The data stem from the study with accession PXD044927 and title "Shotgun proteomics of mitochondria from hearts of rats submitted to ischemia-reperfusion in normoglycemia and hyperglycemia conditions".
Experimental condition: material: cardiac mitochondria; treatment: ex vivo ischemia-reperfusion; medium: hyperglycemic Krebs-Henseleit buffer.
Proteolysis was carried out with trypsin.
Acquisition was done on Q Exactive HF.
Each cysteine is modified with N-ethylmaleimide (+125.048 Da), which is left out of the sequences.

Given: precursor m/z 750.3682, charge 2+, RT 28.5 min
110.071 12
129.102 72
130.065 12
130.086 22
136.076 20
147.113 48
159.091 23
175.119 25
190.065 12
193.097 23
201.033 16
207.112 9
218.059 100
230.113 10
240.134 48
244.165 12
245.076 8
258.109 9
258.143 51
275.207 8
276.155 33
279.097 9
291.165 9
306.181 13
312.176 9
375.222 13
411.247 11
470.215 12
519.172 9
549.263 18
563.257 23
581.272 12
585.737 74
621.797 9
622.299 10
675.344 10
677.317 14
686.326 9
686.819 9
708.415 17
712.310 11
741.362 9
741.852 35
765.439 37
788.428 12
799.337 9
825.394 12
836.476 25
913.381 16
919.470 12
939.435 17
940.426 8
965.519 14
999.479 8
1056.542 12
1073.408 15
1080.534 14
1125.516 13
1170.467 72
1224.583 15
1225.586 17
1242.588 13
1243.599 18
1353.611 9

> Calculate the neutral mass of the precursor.
The value is 1498.722 Da, the product of (m/z − 1.00728) and 2.

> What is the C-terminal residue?
K, lysine.

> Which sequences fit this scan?
KEGEHMINWVEK
Est. probability: 0.99
Lower-ranked matches: none in contention

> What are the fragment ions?
129.102 -> y1-H2O | 258.143 -> b2 | 240.134 -> b2-H2O | 147.113 -> y1 | 741.852 -> precursor-NH3²⁺ | 276.155 -> y2 | 159.091 -> W immonium | 563.257 -> b9²⁺ | 130.086 -> y1-NH3 | 1225.586 -> y10-NH3 | 939.435 -> b8 | 1224.583 -> b10 | 677.317 -> b11²⁺ | 1125.516 -> b9 | 1242.588 -> y10 | 375.222 -> y3 | 788.428 -> y6 | 919.470 -> y7 | 581.272 -> b5 | 1056.542 -> y8 | 470.215 -> b8²⁺ | 825.394 -> b7 | 110.071 -> H immonium | 712.310 -> b6 | 675.344 -> y5 | 622.299 -> y10²⁺ iso1 | 1353.611 -> b11 | 686.326 -> y11²⁺ | 741.362 -> precursor-H2O²⁺ | 621.797 -> y10²⁺
Probably co-isolated: QEYDEAGPSIVHR [z=2] - 175.119 -> y1 | 258.109 -> b2 | 312.176 -> y2 | 411.247 -> y3 | 708.415 -> y6 | 765.439 -> y7 | 836.476 -> y8 | 965.519 -> y9 | 1243.599 -> y11